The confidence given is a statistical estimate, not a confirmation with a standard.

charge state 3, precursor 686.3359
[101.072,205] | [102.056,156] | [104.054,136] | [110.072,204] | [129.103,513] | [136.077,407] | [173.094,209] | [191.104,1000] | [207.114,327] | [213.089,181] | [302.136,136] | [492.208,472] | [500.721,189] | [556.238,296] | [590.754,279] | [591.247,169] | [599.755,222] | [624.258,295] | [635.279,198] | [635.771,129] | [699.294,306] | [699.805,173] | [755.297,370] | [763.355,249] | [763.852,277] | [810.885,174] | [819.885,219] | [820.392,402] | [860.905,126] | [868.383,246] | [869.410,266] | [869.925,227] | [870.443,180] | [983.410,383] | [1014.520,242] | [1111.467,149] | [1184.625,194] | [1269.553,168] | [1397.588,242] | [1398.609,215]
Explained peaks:
191.104  y2 +TA
624.258  b5
755.297  b6 +M
868.383  b7 +L
983.410  b8 +D
492.208  b8++
1111.467  b9 +Q
556.238  b9++
599.755  b10++ +S
1269.553  b11 +A
635.279  b11++
1397.588  b12 +Q
699.294  b12++
763.355  b13++ +K
819.885  b14++ +I
173.094  y2-H2O
302.136  y3-H2O
590.754  b10-H2O++
591.247  b10-NH3++
810.885  b14-H2O++
860.905  b15-NH3++
207.114  a2
101.072  imm. Q
102.056  imm. E
104.054  imm. M
110.072  imm. H
136.077  imm. Y
763.852  b13++ M+1
820.392  b14++ M+1
Top candidate: AYDHHMLDQSAQKIVETA
P(correct): 99%
Modifications: none
Formula: C88H137N25O30S
Theoretical neutral mass: 2055.9684 Da
Precursor mass error: +8.5 ppm
Explained intensity: 76%
Bond coverage: 11 of 17
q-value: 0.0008
From protein: Small ribosomal subunit protein uS10 (rpsJ, A0A1M6G7F8)
Location: 12-29
Measured neutral mass: 2055.986 Da
Order not fixed by the main ion series: A1-H5, V15-E16, T17-A18

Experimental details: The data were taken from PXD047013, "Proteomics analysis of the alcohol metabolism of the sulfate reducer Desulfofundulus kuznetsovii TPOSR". Organism(s): Desulfofundulus sp. TPOSR. Sample details: strain: TPOSR (DSM 110707); genome: GCF_011393055.1; material: cells; treatment: methanol (20 mM) as electron donor; time: mid-exponential phase. Digested with trypsin. Data were collected with HCD fragmentation on Orbitrap Exploris 480.